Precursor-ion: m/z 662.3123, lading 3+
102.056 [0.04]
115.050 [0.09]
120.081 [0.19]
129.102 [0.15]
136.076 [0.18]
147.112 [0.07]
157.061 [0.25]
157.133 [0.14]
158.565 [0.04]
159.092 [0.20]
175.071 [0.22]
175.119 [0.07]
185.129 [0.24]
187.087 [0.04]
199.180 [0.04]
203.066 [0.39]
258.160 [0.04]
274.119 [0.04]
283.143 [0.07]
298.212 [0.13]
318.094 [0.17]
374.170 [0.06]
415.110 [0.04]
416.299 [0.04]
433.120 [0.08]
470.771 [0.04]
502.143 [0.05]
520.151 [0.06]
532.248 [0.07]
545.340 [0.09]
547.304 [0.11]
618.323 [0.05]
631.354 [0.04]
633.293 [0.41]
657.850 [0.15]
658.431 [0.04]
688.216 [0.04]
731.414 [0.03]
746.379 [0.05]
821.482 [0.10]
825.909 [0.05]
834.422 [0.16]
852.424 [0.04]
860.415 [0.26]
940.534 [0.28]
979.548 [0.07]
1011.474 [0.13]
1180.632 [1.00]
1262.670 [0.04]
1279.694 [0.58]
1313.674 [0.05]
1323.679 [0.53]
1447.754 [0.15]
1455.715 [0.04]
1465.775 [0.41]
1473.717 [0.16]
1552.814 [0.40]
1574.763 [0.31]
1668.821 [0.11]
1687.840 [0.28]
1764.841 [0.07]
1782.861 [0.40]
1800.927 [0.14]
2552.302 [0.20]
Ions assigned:
ion	m/z
y1+	147.112
y3+	416.299
y4+	545.340
y5+	658.431
y6+	821.482
y8+	979.548
y9++	547.304
y10+	1180.632
y11+	1279.694
y12+	1465.775
y13+	1552.814
y14++	834.422
y15+	1782.861
b2+	203.066
b3+	318.094
b4+	433.120
b5+	520.151
y1-H2O+	129.102
y11-NH3+	1262.670
y11-H2O++	631.354
y12-H2O+	1447.754
y14-NH3++	825.909
y15-H2O+	1764.841
b4-H2O+	415.110
b5-H2O+	502.143
b6-H2O+	688.216
a2+	175.071
int(SW)	274.119
imm E	102.056
imm Y	136.076
imm W	159.092
Putative peptide: SDDDSWVSNGTYLELRK
Estimated confidence: very strong
Modifications: none
Molecular formula: C85H129N23O32
Mass error: -1.2 ppm
Explained intensity: 54%
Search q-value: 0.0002
Source protein: Oxysterol-binding protein-related protein 3 (OSBPL3, Q9H4L5)
Position in protein: 858-874
Species: Homo sapiens
Order not shown by the fragments: S1-D2, G10-T11, L15-R16

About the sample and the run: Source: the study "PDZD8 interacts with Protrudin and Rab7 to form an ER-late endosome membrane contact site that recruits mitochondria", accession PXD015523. The material is from Homo sapiens. Experimental condition: strain: HCT116; material: cells; treatment: DSP crosslinking; extract: immunoprecipitation, on-bead tryptic digest. Peptides were produced with trypsin as the protease. Acquired on Q Exactive Plus. Where isotope peaks gave a fragment's charge, it was converted to its singly charged m/z.